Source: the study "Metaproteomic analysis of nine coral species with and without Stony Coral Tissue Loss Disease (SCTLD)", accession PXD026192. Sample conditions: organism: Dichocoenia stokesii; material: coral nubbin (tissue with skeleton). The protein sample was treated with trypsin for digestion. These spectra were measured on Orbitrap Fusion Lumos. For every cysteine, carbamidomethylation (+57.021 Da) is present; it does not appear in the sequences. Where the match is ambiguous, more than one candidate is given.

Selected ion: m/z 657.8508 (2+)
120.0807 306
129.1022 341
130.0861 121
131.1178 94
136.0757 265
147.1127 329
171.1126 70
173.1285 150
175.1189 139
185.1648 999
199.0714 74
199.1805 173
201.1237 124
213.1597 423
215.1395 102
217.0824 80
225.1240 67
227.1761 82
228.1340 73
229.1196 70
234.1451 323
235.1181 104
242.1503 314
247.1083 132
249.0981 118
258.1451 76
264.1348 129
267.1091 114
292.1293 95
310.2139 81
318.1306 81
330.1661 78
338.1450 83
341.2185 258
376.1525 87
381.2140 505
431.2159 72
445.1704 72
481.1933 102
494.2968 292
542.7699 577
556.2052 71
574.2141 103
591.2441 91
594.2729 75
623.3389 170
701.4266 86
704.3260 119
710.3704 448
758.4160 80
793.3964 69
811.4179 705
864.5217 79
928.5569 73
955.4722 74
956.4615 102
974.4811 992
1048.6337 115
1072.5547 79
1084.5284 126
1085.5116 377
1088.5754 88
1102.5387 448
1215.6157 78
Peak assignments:
ion	m/z
y1 +K	147.1127
y2 +S	234.1451
y3 +F	381.2140
y4 +I	494.2968
y5 +E	623.3389
y6 +S	710.3704
y7 +T	811.4179
y8 +Y	974.4811
y9 +Q	1102.5387
y10 +L	1215.6157
b2 +VL	213.1597
b3 +Q	341.2185
y1-H2O	129.1022
y1-NH3	130.0861
y9-H2O	1084.5284
y9-NH3	1085.5116
y9-H2O^2	542.7699
a2	185.1648
internal-SE-H2O	199.0714
internal-SE	217.0824
internal-LQ	242.1503
internal-QY-CO	264.1348
internal-QY	292.1293
internal-TSE	318.1306
internal-SEI	330.1661
internal-TSEI	431.2159
internal-YTSE	481.1933
F immonium	120.0807
Y immonium	136.0757
Best candidate: VLQYTSEIFSK, probability 99%
Modifications: none; Chemical formula: C61H95N13O19; Mass error: +0.3 ppm; Bonds covered: 10 of 10; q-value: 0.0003